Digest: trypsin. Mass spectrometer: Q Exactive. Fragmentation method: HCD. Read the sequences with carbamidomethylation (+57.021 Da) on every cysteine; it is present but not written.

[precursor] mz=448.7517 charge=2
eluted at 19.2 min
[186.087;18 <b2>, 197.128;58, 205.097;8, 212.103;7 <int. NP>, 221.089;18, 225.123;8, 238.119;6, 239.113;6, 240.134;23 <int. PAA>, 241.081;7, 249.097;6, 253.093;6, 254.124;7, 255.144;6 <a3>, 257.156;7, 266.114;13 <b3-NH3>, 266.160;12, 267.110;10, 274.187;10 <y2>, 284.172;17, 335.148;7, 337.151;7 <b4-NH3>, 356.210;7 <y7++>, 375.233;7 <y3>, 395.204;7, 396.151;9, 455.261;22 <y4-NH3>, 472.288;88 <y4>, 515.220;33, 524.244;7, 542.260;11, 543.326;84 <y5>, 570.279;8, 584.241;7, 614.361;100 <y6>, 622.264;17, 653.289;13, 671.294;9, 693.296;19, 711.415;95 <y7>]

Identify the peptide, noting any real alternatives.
{"ANPAAPTVR": "almost certain, 99%"}

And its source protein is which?
Squalene monooxygenase (LMXM_13_1620, E9API6), residues 197 to 205.

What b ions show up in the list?
b2.

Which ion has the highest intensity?
You are looking at y6 at m/z 614.361, which corresponds to the last 6 residues (AAPTVR), charge 1+.